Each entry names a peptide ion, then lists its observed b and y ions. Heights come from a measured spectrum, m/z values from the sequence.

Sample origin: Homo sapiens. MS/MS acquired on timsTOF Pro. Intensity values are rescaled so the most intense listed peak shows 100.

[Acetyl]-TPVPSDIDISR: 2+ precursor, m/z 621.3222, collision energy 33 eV
340.187=62% = b3+, 437.239=68% = b4+, 718.373=100% = y6+, 805.405=30% = y7+, 902.458=90% = y8+, 1001.526=47% = y9+

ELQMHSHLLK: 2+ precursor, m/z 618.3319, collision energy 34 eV
260.197=29% = y2+, 371.193=34% = b3+, 373.281=45% = y3+, 502.233=37% = b4+, 510.340=46% = y4+, 597.372=65% = y5+,
639.292=37% = b5+, 726.324=7% = b6+, 734.431=61% = y6+, 863.383=48% = b7+, 865.471=56% = y7+, 976.467=100% = b8+,
993.530=75% = y8+, 1089.551=20% = b9+

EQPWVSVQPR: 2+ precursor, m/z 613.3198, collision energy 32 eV
272.172=23% = y2+, 400.230=36% = y3+, 499.299=47% = y4+, 586.331=66% = y5+, 685.399=100% = y6+, 871.478=16% = y7+,
968.531=61% = y8+

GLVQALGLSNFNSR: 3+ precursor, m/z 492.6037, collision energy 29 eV
262.151=7% = y2+, 376.194=67% = y3+, 398.240=47% = b4+, 469.277=72% = b5+, 523.262=65% = y4+, 637.305=100% = y5+,
639.382=35% = b7+, 724.337=55% = y6+, 837.421=49% = y7+, 894.443=47% = y8+, 1007.527=56% = y9+, 1078.564=44% = y10+

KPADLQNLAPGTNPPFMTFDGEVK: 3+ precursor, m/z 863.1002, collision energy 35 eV
432.245=44% = y4+, 553.304=62% = b11++, 634.305=91% = y11++, 653.362=70% = b6+, 660.849=32% = b13++, 694.341=39% = y6+,
709.375=100% = b14++, 767.405=81% = b7+, 795.388=42% = y7+, 818.887=68% = y15++, 854.406=68% = y16++, 880.489=54% = b8+,
896.956=40% = b17++, 951.526=45% = b9+, 1048.579=6% = b10+, 1170.550=32% = y10+, 1171.560=56% = b22++, 1267.603=48% = y11+,
1320.691=36% = b13+

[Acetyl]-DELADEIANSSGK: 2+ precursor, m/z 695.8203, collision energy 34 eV
378.198=88% = y4+, 492.241=67% = y5+, 563.278=41% = y6+, 676.362=66% = y7+, 715.278=77% = b6+, 805.405=77% = y8+,
920.432=100% = y9+, 991.469=75% = y10+

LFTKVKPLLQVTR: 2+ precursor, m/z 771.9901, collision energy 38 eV
261.160=21% = b2+, 276.167=22% = y2+, 362.207=24% = b3+, 503.294=26% = y4+, 589.371=14% = b5+, 616.378=17% = y5+,
729.462=21% = y6+, 826.515=100% = y7+, 954.609=34% = y8+, 1053.678=15% = y9+

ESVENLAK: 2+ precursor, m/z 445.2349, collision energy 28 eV
316.150=59% = b3+, 331.234=28% = y3+, 445.193=39% = b4+, 445.277=88% = y4+, 574.320=100% = y5+, 673.388=69% = y6+,
760.420=64% = y7+

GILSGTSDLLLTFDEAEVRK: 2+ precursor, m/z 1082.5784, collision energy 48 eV
371.229=100% = b4+, 402.282=43% = y3+, 844.441=52% = b9+, 846.432=28% = y7+, 957.525=45% = b10+, 993.500=44% = y8+,
1070.609=15% = b11+, 1094.548=70% = y9+, 1171.657=60% = b12+, 1207.632=19% = y10+, 1320.716=23% = y11+

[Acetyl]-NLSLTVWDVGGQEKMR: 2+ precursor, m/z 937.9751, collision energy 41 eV
357.177=100% = b3+, 470.261=69% = b4+, 571.309=94% = b5+, 691.356=44% = y5+, 748.377=70% = y6+, 1184.595=26% = b11+,
1304.642=51% = y11+, 1405.689=47% = y12+, 1518.773=50% = y13+

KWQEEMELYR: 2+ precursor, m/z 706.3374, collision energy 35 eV
315.182=13% = b2+, 443.240=24% = b3+, 451.266=22% = y3+, 580.309=15% = y4+, 711.349=23% = y5+, 832.366=17% = b6+,
840.392=100% = y6+, 961.408=14% = b7+, 969.435=26% = y7+, 1097.493=24% = y8+, 1283.573=20% = y9+